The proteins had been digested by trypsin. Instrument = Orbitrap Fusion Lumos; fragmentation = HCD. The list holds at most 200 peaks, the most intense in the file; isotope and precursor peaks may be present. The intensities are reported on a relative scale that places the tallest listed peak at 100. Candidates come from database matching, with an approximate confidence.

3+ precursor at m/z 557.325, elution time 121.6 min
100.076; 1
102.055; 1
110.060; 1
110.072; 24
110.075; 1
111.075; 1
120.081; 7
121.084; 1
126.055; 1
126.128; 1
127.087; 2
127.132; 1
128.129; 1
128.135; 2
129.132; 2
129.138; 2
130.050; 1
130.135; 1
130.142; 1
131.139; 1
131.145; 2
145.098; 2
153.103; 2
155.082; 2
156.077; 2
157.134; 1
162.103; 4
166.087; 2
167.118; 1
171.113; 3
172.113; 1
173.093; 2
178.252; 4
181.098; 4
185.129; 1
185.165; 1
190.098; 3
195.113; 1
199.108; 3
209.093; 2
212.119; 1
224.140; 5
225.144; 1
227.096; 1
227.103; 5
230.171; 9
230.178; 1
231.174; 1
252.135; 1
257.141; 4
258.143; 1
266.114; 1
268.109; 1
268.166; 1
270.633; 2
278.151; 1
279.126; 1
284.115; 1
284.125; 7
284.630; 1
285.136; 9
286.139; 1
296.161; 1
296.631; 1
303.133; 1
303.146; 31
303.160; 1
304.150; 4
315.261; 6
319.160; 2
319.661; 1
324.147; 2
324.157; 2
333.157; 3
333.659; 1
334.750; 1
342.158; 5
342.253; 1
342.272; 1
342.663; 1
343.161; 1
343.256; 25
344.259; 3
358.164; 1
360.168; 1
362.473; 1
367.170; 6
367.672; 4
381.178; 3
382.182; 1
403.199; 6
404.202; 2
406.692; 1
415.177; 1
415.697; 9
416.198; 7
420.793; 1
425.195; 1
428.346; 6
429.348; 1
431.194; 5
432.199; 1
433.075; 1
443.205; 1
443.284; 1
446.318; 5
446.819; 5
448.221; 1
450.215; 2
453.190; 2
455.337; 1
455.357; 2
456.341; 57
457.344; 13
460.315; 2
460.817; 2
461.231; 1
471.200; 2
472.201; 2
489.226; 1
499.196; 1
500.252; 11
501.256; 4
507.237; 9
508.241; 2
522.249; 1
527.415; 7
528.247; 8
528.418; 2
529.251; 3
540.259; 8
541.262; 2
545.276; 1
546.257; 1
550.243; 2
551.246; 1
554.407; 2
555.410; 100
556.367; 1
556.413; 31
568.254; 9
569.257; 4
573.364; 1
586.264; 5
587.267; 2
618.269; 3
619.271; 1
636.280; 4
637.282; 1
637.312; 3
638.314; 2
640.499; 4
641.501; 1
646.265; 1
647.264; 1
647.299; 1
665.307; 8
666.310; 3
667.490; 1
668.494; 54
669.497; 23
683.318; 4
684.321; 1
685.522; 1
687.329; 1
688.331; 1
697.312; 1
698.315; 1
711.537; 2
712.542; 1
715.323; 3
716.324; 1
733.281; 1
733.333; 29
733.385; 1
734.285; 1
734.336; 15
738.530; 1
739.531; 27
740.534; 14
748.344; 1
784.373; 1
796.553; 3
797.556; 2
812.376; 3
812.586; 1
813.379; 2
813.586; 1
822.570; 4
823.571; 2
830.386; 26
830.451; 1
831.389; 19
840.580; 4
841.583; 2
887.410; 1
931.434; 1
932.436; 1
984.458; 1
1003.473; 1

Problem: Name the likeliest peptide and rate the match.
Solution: [TMT6plex]-LIVIATPPEGFHF [99%]

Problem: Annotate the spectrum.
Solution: b3 at 555.410 | b2 at 456.341 | b4 at 668.494 | y2 at 303.146 | b3 iso1 at 556.413 | y6 at 733.333 | b5 at 739.531 | y7 at 830.386 | b1 at 343.256 | imm. H at 110.072 | b4 iso1 at 669.497 | y7 iso1 at 831.389 | y6 iso1 at 734.336 | b5 iso1 at 740.534 | b2 iso1 at 457.344 | y7++ at 415.697 | y2-H2O at 285.136 | y4 at 507.237 | tag ion at 230.171 | int(PEGFH) at 568.254 | int(PPEGF) at 528.247 | int(PPEGFH) at 665.307 | y7++ iso1 at 416.198 | a3 at 527.415 | imm. F at 120.081 | int(PEG) at 284.125 | a2 at 428.346 | y6++ at 367.170 | a1 at 315.261 | int(GFH) at 342.158 | int(PE) at 227.103 | int(PEGF) at 431.194 | b6 at 840.580 | y2 iso1 at 304.150 | y6++ iso1 at 367.672 | y5 at 636.280 | a4 at 640.499 | int(TP-H2O) at 181.098 | b6-H2O at 822.570 | int(PEGFH) iso1 at 569.257 | int(TP) at 199.108 | int(TP-CO) at 171.113 | b1 iso1 at 344.259 | int(PPEG) at 381.178 | y5-H2O at 618.269 | y6-H2O at 715.323 | int(PPEGF) iso1 at 529.251 | y7-H2O at 812.376 | int(PPEGFH) iso1 at 666.310 | b6-H2O iso1 at 823.571 | y4 iso1 at 508.241 | reporter ion at 129.138 | y3 at 450.215 | b6 iso1 at 841.583 | y7-H2O iso1 at 813.379 | y1 at 166.087 | reporter ion at 129.132 | int(AT) at 173.093 | a5 at 711.537 | a3 iso1 at 528.418 | reporter ion at 128.135 | int(EGFH) at 471.200 | int(AT-CO) at 145.098 | int(PE-H2O) at 209.093 | reporter ion at 131.145 | int(AT-H2O) at 155.082 | int(PPE) at 324.157 | y5 iso1 at 637.282 | reporter ion at 126.128 | y2-H2O iso1 at 286.139 | a4 iso1 at 641.501 | int(IA) at 185.129 | int(PP) at 195.113 | y5-H2O iso1 at 619.271 | int(PEGF) iso1 at 432.199 | reporter ion at 131.139 | y9-H2O at 984.458 | int(IA-CO) at 157.134 | y8 at 931.434 | y8 iso1 at 932.436 | y6-H2O iso1 at 716.324 | a6 at 812.586 | int(TPP-H2O) at 278.151 | tag ion iso1 at 231.174 | a2 iso1 at 429.348 | reporter ion at 130.142 | y4-H2O at 489.226 | reporter ion at 128.129 | reporter ion at 130.135 | reporter ion at 127.132 | int(PPEG) iso1 at 382.182 | int(TPP) at 296.161 | imm. F iso1 at 121.084 | int(PP-CO) at 167.118 | a5 iso1 at 712.542 | y7-H2O++ at 406.692 | imm. H iso1 at 111.075 | y6-H2O++ at 358.164 | int(PEG-H2O) at 266.114 | imm. E at 102.055

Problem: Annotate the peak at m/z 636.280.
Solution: The signal at m/z 636.280 is annotated y5: the last 5 residues (EGFHF), charge 1+.

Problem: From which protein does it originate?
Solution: Transcriptional regulator, XRE family (Dhaf_1034, B8FZM0), residues 169 to 181.